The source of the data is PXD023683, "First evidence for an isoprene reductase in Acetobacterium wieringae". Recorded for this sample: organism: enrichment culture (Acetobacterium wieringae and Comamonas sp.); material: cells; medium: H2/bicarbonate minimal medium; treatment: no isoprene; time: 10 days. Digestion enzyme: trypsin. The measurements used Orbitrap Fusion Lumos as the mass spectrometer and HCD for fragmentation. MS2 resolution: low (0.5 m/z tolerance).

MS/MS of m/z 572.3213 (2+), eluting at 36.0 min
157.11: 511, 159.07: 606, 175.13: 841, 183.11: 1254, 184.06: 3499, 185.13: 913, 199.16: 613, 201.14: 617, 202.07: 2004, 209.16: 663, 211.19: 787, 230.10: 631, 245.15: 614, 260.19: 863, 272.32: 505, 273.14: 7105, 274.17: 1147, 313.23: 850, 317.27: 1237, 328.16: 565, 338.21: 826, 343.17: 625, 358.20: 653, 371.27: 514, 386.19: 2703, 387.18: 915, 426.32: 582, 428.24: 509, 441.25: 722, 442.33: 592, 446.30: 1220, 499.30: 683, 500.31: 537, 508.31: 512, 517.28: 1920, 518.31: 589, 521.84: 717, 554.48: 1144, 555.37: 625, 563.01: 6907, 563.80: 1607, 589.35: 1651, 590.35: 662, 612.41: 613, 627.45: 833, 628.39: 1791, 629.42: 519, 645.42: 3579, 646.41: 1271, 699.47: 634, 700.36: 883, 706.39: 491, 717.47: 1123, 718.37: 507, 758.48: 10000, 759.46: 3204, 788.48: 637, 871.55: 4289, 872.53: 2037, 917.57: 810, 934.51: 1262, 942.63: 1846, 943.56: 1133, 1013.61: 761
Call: (+43.01)-SAAILQAEGLK (confidence 0.85)
Calculated mass: 1142.6295 Da
Error: -1.3 ppm
Backbone bonds with an ion: 9 of 10
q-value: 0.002
Peak identities: [(758.48, "y7+"), (273.14, "b3+"), (563.01, "precursor-H2O++"), (871.55, "y8+"), (645.42, "y6+"), (184.06, "b2-H2O+"), (759.46, "y7+ isotope"), (386.19, "b4+"), (872.53, "y8+ isotope"), (202.07, "b2+"), (517.28, "y5+"), (942.63, "y9+"), (628.39, "y6-NH3+"), (646.41, "y6+ isotope"), (317.27, "y3+"), (446.30, "y4+"), (943.56, "y9+ isotope"), (387.18, "b4+ isotope"), (260.19, "y2+"), (627.45, "b6+"), (1013.61, "y10+"), (358.20, "a4+"), (245.15, "a3+"), (518.31, "y5+ isotope"), (629.42, "y6-NH3+ isotope"), (428.24, "y4-H2O+")]